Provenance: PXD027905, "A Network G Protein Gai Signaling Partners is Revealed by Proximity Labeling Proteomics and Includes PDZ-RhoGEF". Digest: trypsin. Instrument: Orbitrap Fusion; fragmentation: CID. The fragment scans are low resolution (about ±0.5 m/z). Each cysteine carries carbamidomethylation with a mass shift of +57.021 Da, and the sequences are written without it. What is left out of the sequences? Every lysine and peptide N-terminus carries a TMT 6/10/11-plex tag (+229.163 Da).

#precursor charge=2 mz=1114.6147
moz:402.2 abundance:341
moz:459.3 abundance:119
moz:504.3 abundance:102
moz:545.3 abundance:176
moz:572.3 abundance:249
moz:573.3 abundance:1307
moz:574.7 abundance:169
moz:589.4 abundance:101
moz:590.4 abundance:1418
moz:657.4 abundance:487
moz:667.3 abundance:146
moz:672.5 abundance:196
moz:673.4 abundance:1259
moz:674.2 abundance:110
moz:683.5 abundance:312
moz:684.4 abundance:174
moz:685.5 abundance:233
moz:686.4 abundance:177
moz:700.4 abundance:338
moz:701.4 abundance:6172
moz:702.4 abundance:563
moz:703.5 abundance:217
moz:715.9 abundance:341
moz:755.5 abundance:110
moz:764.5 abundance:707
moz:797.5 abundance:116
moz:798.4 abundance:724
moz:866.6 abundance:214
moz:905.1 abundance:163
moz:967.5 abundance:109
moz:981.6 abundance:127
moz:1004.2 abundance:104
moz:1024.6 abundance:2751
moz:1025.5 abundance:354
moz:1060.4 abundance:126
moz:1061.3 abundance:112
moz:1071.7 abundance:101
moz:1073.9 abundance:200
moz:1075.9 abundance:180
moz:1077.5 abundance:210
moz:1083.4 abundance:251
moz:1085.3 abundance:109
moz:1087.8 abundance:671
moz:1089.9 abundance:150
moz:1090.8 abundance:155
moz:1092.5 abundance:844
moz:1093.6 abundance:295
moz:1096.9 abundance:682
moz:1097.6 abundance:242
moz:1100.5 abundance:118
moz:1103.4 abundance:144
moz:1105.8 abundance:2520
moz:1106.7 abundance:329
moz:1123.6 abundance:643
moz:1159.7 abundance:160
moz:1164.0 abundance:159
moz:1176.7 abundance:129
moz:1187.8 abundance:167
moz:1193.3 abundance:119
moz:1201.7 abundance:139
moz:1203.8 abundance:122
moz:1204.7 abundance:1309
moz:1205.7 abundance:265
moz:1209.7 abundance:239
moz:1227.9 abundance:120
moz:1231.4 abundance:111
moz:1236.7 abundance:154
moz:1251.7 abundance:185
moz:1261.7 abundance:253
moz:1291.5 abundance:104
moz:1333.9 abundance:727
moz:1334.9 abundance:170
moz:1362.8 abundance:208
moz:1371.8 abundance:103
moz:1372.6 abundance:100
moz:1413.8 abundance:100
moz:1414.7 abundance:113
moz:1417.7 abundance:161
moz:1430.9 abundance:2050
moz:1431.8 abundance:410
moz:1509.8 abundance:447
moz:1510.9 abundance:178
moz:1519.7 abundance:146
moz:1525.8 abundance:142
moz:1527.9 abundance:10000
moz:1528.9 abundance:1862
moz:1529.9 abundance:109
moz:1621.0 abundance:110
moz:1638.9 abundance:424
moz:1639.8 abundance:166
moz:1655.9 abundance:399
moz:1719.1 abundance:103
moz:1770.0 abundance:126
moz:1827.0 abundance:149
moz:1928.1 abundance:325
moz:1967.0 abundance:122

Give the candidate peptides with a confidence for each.
ATGNQPPPLVGTYNTLLSR
Estimated confidence: 0.99

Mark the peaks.
402.2 [b_2], 572.3 [y_5-17], 573.3 [b_4], 673.4 [a_5], 683.5 [b_5-18], 685.5 [y_6-18], 701.4 [b_5], 702.4 [b_5 iso1], 715.9 [y_13^2], 764.5 [y_14^2], 798.4 [b_6], 866.6 [y_7], 1024.6 [y_9], 1025.5 [y_9 iso1], 1087.8 [b_9-18], 1123.6 [y_10], 1204.7 [b_10], 1205.7 [b_10 iso1], 1261.7 [b_11], 1333.9 [y_12], 1334.9 [y_12 iso1], 1362.8 [b_12], 1430.9 [y_13], 1431.8 [y_13 iso1], 1509.8 [y_14-18], 1527.9 [y_14], 1528.9 [y_14 iso1], 1638.9 [y_15-17], 1655.9 [y_15], 1928.1 [y_18]

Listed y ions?
y7, y9, y10, y12, y13, y14, y15 and y18.

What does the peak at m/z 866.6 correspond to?
At m/z 866.6 the ion is y_7, which denotes the last 7 residues (YNTLLSR), charge 1+.